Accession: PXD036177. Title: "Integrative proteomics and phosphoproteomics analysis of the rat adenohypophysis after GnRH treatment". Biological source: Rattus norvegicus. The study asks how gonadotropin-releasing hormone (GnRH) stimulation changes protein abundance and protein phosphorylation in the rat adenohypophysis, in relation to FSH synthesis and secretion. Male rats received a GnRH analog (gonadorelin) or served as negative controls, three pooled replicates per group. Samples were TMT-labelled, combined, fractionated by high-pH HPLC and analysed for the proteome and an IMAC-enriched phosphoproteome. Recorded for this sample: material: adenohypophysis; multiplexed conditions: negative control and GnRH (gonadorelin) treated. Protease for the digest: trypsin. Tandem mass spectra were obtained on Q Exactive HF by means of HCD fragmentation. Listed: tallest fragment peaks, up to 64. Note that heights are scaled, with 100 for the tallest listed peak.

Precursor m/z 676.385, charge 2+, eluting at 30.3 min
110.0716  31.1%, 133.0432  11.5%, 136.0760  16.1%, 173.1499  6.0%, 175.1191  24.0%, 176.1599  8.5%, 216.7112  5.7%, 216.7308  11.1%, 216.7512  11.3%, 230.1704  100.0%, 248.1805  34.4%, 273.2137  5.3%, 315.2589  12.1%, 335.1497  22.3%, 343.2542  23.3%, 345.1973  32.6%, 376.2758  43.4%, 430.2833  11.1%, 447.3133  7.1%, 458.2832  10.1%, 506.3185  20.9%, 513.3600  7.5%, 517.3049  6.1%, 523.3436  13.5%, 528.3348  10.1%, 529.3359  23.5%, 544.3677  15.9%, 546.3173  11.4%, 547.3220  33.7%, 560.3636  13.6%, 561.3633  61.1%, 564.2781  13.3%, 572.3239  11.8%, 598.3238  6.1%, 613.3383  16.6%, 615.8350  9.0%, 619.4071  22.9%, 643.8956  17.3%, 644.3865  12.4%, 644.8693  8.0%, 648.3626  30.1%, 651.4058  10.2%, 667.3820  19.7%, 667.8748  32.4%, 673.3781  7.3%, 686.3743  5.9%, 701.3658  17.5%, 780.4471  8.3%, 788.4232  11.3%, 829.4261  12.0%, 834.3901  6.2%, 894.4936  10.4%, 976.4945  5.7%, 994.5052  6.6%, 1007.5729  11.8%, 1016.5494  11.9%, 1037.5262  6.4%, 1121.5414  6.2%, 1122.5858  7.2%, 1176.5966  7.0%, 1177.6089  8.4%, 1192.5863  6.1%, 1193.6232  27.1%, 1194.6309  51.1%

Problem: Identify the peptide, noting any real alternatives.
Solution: (tmt)-DLNEQFK(tmt) (confidence 99%)

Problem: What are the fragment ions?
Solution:
tag ion 230.17
b1 345.20
y1 376.28
a2 430.28
b2 458.28
y2-NH3 506.32
y2 523.34
b3 572.32
y3 651.41
p-H2O++ 667.38
p-NH3++ 667.87
b4 701.37
y4 780.45
b5 829.43
y5 894.49
b6 976.49
y6 1007.57

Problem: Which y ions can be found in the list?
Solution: y1, y2, y3, y4, y5 and y6.